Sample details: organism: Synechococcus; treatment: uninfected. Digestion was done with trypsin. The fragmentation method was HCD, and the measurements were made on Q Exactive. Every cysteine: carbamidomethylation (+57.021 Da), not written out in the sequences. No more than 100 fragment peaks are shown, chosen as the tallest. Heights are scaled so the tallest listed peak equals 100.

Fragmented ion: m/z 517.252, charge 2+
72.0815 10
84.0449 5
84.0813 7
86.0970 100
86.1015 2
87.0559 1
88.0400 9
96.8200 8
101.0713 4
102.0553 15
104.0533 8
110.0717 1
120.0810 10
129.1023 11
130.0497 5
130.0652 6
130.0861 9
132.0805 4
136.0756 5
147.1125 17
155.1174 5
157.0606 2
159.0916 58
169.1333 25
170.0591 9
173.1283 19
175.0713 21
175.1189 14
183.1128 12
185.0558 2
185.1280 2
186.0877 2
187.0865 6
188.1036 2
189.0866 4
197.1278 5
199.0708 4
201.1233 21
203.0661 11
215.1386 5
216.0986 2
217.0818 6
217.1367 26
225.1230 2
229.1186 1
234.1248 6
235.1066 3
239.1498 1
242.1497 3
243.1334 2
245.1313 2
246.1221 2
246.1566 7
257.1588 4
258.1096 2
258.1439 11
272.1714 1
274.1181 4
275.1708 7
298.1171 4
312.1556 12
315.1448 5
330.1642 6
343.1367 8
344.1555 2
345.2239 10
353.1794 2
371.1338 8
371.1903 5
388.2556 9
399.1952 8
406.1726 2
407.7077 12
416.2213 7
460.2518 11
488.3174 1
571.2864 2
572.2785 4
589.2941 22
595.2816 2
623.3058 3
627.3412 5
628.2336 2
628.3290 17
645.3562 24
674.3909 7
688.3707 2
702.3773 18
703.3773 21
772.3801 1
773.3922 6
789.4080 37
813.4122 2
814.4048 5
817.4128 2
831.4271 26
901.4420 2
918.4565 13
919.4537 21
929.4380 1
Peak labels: 147.1125 y1, 275.1708 y2, 388.2556 y3, 645.3562 y5, 831.4271 y6, 416.2213 y6(2+), 203.0661 b2, 129.1023 y1-H2O, 130.0861 y1-NH3, 257.1588 y2-H2O, 258.1439 y2-NH3, 627.3412 y5-H2O, 628.3290 y5-NH3, 814.4048 y6-NH3, 407.7077 y6-NH3(2+), 901.4420 y7-NH3, 185.0558 b2-H2O, 371.1338 b3-H2O, 628.2336 b5-H2O, 88.0400 a1, 175.0713 a2, 215.1386 internal EL-CO, 225.1230 internal EL-H2O, 242.1497 internal LQ, 243.1334 internal EL, 246.1221 internal SW-CO, 258.1096 internal QE, 274.1181 internal SW, 315.1448 internal WQ, 353.1794 internal QEL-H2O, 371.1903 internal QEL, 84.0449 imm. E-H2O, 84.0813 imm. K-NH3, 86.0970 imm. L/I, 101.0713 imm. Q, 102.0553 imm. E, 159.0916 imm. W
Putative IDs:
1) DSWQELQK, probability 0.99
Calculated monoisotopic mass: 1032.4876 Da
Share of listed intensity explained: 48%
Cleavages seen: 5 of 7
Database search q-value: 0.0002
Neutral mass: 1032.489 Da
Order taken from the database: D1-S2, Q4-E5
Probably co-isolated: LSELEDVAR (2+), giving 175.1189 y1, 201.1233 b2, 246.1566 y2, 330.1642 b3, 345.2239 y3, 460.2518 y4, 589.2941 y5, 702.3773 y6, 918.4565 y8